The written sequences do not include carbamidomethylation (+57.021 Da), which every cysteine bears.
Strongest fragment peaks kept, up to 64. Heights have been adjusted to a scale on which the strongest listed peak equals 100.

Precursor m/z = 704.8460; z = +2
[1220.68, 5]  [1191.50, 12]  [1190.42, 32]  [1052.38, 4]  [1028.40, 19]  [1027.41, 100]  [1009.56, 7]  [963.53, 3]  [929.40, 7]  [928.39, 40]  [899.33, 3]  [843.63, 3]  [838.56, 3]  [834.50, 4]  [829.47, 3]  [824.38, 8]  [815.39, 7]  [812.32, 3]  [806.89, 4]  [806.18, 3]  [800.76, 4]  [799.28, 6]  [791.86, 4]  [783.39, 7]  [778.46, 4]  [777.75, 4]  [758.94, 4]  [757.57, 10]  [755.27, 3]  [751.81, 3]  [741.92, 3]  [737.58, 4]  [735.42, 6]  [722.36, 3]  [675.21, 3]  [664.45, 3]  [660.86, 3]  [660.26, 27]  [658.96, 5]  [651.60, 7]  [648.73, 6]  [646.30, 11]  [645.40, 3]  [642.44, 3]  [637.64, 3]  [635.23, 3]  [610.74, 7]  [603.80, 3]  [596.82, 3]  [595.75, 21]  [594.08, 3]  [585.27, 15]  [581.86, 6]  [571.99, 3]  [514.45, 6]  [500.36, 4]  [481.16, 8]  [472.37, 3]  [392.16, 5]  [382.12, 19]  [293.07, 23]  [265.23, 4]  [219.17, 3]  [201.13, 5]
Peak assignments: 219.17 y2 +EA | 382.12 y3 +Y | 481.16 y4 +V | 824.38 y7 +DDI | 1052.38 y9 +EV | 585.27 b5 | 815.39 b7 +DD | 928.39 b8 +I | 1027.41 b9 +V | 1190.42 b10 +Y | 595.75 b10^2+ | 660.26 b11^2+ +E | 1009.56 b9-H2O | 929.40 b8 M+1 | 1028.40 b9 M+1 | 1191.50 b10 M+1
Sequence: DLKEVDDIVYEA
Probability: 0.99
Precursor mass error: +0.4 ppm
Intensity explained: 60%
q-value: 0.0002
Protein: Translationally-controlled tumor protein homolog (p23fy, Q10344)
Residues: 19-30
Neutral mass: 1407.677 Da
Order not fixed by the main ion series: D1-K3, E4-V5

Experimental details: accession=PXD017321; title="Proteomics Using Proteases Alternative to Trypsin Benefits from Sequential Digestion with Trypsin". Sample origin: Schizosaccharomyces pombe OY26. Conditions of this sample: strain: oy26; material: whole cell lysate; extract: in-gel digest with AspN. Proteins were subjected to digestion with Asp-N. Instrument: LTQ Orbitrap Elite; fragmentation: CID. Fragments were measured at unit resolution, so match them within 0.5 m/z.